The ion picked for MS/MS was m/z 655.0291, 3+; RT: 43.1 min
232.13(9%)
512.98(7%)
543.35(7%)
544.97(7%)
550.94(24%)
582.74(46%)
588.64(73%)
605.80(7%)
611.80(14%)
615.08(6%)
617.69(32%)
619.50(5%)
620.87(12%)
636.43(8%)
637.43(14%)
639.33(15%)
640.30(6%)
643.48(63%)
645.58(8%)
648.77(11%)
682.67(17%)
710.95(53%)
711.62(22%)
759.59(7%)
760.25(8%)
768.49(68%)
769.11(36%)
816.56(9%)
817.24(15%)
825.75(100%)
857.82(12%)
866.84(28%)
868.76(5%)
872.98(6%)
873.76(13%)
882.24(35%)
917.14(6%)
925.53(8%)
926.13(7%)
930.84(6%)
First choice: LSLNN(deam)GSITHLVIRPN(deam)GR - 0.70
Precursor neutral mass: 1962.065 Da
Identified fragments: 232.13: y2+; 582.74: y10++; 639.33: y11++; 710.95: y13++; 768.49: y14++; 825.75: y15++; 550.94: y15+++; 882.24: y16++; 588.64: y16+++; 617.69: y17+++; 543.35: b5+; 866.84: b16++; 759.59: y14-H2O++; 816.56: y15-H2O++; 872.98: y16-H2O++; 682.67: y12++ or b13++; 857.82: b16-H2O++ or b16-NH3++; 925.53: y8+ or y17++

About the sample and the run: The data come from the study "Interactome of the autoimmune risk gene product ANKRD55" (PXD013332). Material from Homo sapiens was analysed. Sample conditions: strain: HEK293; material: cells; genotype: overexpression of FLAG-ANKRD55 isoform 001; extract: nuclear extract, FLAG immunoprecipitate; method: nanoLC-MS/MS, LTQ Orbitrap XL, DDA CID. Proteins were digested with trypsin. How were the ions fragmented? By CID. MS2 resolution: low (0.5 m/z tolerance).